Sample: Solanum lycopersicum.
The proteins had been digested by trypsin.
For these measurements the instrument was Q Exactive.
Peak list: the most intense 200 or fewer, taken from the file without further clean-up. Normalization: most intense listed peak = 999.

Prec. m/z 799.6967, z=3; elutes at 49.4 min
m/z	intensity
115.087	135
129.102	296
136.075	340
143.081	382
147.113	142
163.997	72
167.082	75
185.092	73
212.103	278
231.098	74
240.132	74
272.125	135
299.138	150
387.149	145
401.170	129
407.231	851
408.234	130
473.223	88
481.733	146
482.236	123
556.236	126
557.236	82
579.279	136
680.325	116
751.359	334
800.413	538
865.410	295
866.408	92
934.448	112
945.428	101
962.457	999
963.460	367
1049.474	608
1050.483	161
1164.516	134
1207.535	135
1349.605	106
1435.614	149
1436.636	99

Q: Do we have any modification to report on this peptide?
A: No.

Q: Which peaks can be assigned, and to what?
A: 147.113 -> y1+; 407.231 -> y3+; 579.279 -> y5+; 680.325 -> y6+; 751.359 -> y7+; 865.410 -> y8+; 962.457 -> y9+; 481.733 -> y9++; 1164.516 -> y11+; 143.081 -> b2+; 272.125 -> b3+; 401.170 -> b4+; 934.448 -> b8+; 1049.474 -> b9+; 1435.614 -> b13+; 129.102 -> y1-H2O+; 945.428 -> y9-NH3+; 473.223 -> y9-NH3++; 115.087 -> a2+; 167.082 -> int(PS-H2O); 185.092 -> int(PS); 212.103 -> int(PN); 387.149 -> int(DPSS); 556.236 -> int(PNATGD); 136.075 -> imm Y; 408.234 -> y3+ iso1; 482.236 -> y9++ iso1; 557.236 -> int(PNATGD) iso1; 866.408 -> y8+ iso1; 963.460 -> y9+ iso1; 1050.483 -> b9+ iso1

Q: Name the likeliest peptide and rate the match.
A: AAEELEKYDPSSDPNATGDPYK, probability 0.99

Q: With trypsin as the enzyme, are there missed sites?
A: The missed-cleavage count is 1, with no cut after K7.

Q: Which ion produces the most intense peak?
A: At m/z 962.457 the ion is y9+, which denotes the last 9 residues (PNATGDPYK), charge 1+.

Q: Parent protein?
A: RRM domain-containing protein (A0A3Q7F9R0), residues 118 to 139.